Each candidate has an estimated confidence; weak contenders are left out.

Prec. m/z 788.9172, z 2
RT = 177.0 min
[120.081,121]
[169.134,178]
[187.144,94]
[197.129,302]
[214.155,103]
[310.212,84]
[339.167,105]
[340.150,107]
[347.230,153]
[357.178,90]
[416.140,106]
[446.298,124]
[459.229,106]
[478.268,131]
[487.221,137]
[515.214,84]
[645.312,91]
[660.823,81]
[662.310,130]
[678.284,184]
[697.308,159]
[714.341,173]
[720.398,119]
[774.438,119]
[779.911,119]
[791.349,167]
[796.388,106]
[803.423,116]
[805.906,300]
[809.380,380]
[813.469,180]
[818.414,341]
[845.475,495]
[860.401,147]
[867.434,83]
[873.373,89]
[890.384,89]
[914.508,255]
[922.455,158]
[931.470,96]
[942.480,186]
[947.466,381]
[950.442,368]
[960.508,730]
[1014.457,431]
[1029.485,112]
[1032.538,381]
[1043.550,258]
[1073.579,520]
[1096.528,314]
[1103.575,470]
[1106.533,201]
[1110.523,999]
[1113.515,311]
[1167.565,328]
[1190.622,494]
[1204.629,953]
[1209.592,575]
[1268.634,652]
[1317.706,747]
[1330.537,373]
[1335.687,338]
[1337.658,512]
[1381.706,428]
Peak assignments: 120.081 [Imm-F] | 214.155 [a2] | 339.167 [b3-H2O] | 340.150 [b3-NH3] | 347.230 [y3] | 357.178 [b3] | 416.140 [int. DAND] | 446.298 [y4] | 487.221 [b4-NH3] | 714.341 [b6-H2O] | 774.438 [y7] | 779.911 [prec-H2O++] | 845.475 [y8] | 960.508 [y9] | 1014.457 [b9-H2O] | 1073.579 [y10] | 1113.515 [b10-H2O] | 1335.687 [y12]
Call: QLDFLDANDVVTVK [high, 99%]
Calculated monoisotopic mass: 1575.8144 Da
Precursor mass error: +3.4 ppm
Explained intensity: 25%
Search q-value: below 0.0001
Protein match: Putative Superkiller viralicidic activity 2 family 2 (BN1205_034540, B9QGC5)
Residues: 1005-1018
Observed mass: 1575.820 Da
Residues the ladder does not order: Q1-L2, N8-V10, T12-K14

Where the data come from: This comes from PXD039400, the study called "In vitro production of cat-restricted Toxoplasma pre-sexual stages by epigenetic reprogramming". The study's record names Homo sapiens and Toxoplasma gondii RH. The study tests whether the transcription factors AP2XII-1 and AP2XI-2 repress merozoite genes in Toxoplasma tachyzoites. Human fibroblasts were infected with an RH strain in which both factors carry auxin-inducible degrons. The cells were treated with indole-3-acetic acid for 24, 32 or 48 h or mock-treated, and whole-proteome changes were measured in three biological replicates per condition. Sample conditions: strain: RH AP2XII-1 mAID / AP2XI-2 mAID; material: infected human foreskin fibroblast cells; genotype: AP2XII-1 and AP2XI-2 conditional double knockdown (auxin-inducible degron); treatment: indole-3-acetic acid (AP2 depletion); time: 48 h; medium: DMEM with 10% fetal bovine serum. Protease for the digest: trypsin. Acquired on Q Exactive HF.